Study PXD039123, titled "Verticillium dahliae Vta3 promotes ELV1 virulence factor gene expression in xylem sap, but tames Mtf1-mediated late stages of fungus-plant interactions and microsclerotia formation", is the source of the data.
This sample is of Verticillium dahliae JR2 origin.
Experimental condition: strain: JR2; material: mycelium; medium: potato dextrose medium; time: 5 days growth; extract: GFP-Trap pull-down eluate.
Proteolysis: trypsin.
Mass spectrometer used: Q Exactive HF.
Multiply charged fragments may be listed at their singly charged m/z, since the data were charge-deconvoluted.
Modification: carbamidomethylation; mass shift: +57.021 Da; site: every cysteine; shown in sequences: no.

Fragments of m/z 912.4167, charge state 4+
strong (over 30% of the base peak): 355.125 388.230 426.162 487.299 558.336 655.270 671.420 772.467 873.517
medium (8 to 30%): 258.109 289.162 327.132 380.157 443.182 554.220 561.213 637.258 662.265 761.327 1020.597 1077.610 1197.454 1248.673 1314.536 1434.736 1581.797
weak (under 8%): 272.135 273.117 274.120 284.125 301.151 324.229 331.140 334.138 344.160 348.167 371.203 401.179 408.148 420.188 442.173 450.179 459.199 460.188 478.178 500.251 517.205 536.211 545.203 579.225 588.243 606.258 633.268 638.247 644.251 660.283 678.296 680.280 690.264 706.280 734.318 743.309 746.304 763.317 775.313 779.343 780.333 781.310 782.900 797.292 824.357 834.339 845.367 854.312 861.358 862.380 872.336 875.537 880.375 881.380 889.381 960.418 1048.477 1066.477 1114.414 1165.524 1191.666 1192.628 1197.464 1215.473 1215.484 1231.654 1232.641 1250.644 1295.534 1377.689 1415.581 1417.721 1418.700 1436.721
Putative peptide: AN(-17.03)GEAQTCGPYTVTSSWSGQFGEGNGFTTLAVVNR
Match probability: 0.70
Annotation: 289.16 (y2+); 388.23 (y3+); 487.30 (y4+); 558.34 (y5+); 671.42 (y6+); 772.47 (y7+); 873.52 (y8+); 1077.61 (y10+); 1248.67 (y12+); 1434.74 (y14+); 1581.80 (y15+); 355.13 (b4+); 426.16 (b5+); 554.22 (b6+); 655.27 (b7+); 272.14 (y2-NH3+); 371.20 (y3-NH3+); 1231.65 (y12-NH3+); 1417.72 (y14-NH3+); 408.15 (b5-H2O+); 536.21 (b6-H2O+); 637.26 (b7-H2O+); 638.25 (b7-NH3+); 797.29 (b8-H2O+); 854.31 (b9-H2O+); 1215.47 (b12-H2O+); 1314.54 (b13-H2O+); 1415.58 (b14-H2O+); 327.13 (a4+); 258.11 (int. GEA); 274.12 (int. SW); 301.15 (int. AQT); 331.14 (int. WSG); 334.14 (int. FGE); 420.19 (int. SGQF); 459.20 (int. WSGQ); 478.18 (int. CGPY)